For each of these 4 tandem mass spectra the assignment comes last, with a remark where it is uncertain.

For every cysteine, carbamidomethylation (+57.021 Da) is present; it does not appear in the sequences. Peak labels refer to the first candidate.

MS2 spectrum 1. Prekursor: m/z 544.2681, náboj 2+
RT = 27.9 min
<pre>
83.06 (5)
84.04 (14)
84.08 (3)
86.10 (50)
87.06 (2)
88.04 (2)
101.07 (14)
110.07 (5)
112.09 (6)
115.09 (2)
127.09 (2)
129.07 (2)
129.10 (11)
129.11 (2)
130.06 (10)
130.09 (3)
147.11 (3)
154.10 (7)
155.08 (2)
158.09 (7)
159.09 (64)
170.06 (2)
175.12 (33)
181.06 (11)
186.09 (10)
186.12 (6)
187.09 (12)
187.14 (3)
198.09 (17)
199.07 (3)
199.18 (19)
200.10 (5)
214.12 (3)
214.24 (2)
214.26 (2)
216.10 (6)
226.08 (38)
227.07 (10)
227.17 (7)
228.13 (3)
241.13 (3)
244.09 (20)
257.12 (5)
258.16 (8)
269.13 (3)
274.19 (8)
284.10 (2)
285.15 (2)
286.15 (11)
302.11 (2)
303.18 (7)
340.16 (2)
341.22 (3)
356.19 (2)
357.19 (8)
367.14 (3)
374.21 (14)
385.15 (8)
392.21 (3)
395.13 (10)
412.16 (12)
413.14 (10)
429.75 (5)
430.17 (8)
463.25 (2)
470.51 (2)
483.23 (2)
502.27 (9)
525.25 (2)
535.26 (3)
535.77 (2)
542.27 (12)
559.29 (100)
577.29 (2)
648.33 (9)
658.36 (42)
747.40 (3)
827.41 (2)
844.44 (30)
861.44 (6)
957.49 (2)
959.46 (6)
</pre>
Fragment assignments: [(84.04, "imm. Q-NH3"), (88.04, "imm. D"), (101.07, "a1"), (112.09, "imm. R-NH3"), (129.11, "imm. R"), (158.09, "y1-NH3"), (159.09, "imm. W"), (175.12, "y1"), (186.09, "internal GQ"), (200.10, "internal QA"), (216.10, "a2"), (226.08, "b2-H2O"), (227.07, "b2-NH3"), (244.09, "b2"), (257.12, "internal GQA"), (285.15, "internal VGQ"), (286.15, "y2-NH3"), (302.11, "internal DW"), (303.18, "y2"), (356.19, "internal VGQA"), (357.19, "y3-NH3"), (374.21, "y3"), (412.16, "b3-H2O"), (413.14, "b3-NH3"), (430.17, "b3"), (502.27, "y4"), (535.26, "precursor-H2O++"), (542.27, "y5-NH3"), (559.29, "y5"), (658.36, "y6"), (827.41, "y7-NH3"), (844.44, "y7"), (959.46, "y8")]
Hits:
  QDWVGQAQR (99%)
Explained intensity: 64%
Likely also present: ILNVANASSAK (2+, m/z 544.31): y1 147.11, b2 227.17, b3 341.22, y4 392.21, y5 463.25, y6 577.29, y7 648.33, y8 747.40, y9 861.44

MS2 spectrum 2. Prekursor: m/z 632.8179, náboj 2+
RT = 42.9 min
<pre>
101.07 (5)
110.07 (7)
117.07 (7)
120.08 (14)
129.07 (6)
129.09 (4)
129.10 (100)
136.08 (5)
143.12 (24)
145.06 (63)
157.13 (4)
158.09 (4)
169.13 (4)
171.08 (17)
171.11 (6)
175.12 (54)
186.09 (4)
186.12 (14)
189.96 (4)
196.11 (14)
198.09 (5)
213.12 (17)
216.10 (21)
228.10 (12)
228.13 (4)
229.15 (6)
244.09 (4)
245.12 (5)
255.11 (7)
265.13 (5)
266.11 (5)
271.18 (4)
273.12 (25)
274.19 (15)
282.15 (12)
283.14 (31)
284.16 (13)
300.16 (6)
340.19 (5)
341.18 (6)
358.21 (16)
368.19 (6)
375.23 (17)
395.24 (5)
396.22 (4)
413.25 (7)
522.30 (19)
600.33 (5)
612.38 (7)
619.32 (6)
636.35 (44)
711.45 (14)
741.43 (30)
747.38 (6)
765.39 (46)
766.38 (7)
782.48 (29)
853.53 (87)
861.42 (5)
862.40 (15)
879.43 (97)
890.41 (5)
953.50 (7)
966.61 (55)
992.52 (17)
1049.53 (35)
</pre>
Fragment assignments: [(101.07, "internal GA-CO"), (117.07, "a2"), (120.08, "imm. F"), (129.07, "internal GA"), (143.12, "internal GI-CO"), (145.06, "b2"), (158.09, "y1-NH3"), (171.11, "internal GI"), (175.12, "y1"), (186.09, "internal GAG"), (198.09, "b3-H2O"), (216.10, "b3"), (228.13, "internal IN"), (244.09, "internal NE"), (245.12, "a4"), (255.11, "b4-H2O"), (273.12, "b4"), (274.19, "y2"), (358.21, "y3-NH3"), (368.19, "b5-H2O"), (375.23, "y3"), (522.30, "y4"), (619.32, "y5-NH3"), (636.35, "y5"), (747.38, "y6-H2O"), (765.39, "y6"), (861.42, "y7-H2O"), (862.40, "y7-NH3"), (879.43, "y7"), (992.52, "y8"), (1049.53, "y9")]
Hits:
  SGAGINENFTVR (50%)
  SGAGLNENFTVR (50%)
Mass alone cannot separate the I and L versions.

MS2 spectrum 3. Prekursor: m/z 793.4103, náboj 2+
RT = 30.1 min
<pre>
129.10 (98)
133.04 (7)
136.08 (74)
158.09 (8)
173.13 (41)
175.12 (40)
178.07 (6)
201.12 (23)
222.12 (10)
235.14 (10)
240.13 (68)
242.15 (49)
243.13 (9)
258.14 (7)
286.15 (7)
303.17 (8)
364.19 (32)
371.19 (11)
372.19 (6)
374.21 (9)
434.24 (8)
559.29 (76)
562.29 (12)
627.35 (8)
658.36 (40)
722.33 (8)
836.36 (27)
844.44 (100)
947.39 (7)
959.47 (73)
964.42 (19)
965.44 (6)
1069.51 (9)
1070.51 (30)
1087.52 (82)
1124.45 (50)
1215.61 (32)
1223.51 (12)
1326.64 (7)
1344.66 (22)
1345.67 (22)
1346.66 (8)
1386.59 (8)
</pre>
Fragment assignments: [(158.09, "y1-NH3"), (175.12, "y1"), (240.13, "internal EK-H2O"), (242.15, "b3"), (243.13, "internal IE"), (258.14, "internal EK"), (286.15, "y2-NH3"), (303.17, "y2"), (371.19, "b4"), (372.19, "internal KQD"), (374.21, "y3"), (559.29, "y5"), (627.35, "b6"), (658.36, "y6"), (844.44, "y7"), (959.47, "y8"), (1069.51, "y9-H2O"), (1070.51, "y9-NH3"), (1087.52, "y9"), (1215.61, "y10"), (1326.64, "y11-H2O"), (1344.66, "y11")]
Hits:
  GAIEKQDWVGQAQR (99%)
Explained intensity: 59%

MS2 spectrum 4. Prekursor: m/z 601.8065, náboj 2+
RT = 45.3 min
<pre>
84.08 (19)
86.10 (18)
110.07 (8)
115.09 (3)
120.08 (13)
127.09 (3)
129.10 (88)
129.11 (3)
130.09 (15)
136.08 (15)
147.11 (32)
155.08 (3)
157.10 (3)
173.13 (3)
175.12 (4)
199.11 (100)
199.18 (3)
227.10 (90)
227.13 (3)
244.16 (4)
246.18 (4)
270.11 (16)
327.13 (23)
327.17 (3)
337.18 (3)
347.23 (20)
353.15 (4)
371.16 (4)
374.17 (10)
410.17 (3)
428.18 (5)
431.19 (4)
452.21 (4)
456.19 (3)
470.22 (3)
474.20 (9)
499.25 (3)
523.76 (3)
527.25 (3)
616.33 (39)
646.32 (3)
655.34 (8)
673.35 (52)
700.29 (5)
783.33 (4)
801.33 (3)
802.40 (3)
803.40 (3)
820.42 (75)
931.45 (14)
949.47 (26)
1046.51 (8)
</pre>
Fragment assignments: [(84.08, "imm. K-NH3"), (120.08, "imm. F"), (127.09, "internal GP-CO"), (129.10, "a2"), (130.09, "y1-NH3"), (147.11, "y1"), (155.08, "internal GP"), (157.10, "b2"), (199.11, "internal PE-CO"), (227.10, "internal PE"), (246.18, "y2"), (270.11, "internal PGD"), (327.13, "internal GPGD"), (337.18, "y7++"), (347.23, "y3"), (371.16, "internal PGDT"), (374.17, "internal PEF"), (431.19, "internal PEFG"), (470.22, "internal PGDTV"), (523.76, "y10++"), (616.33, "y6"), (655.34, "y7-H2O"), (673.35, "y7"), (802.40, "y8-H2O"), (803.40, "y8-NH3"), (820.42, "y8"), (931.45, "y9-H2O"), (949.47, "y9"), (1046.51, "y10")]
Hits:
  GVPEFGPGDTVK (99%)
Explained intensity: 85%

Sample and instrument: The sample was taken from Hyphomicrobium sp. MC8b. Digestion enzyme: trypsin. Acquisition instrument: Q Exactive HF.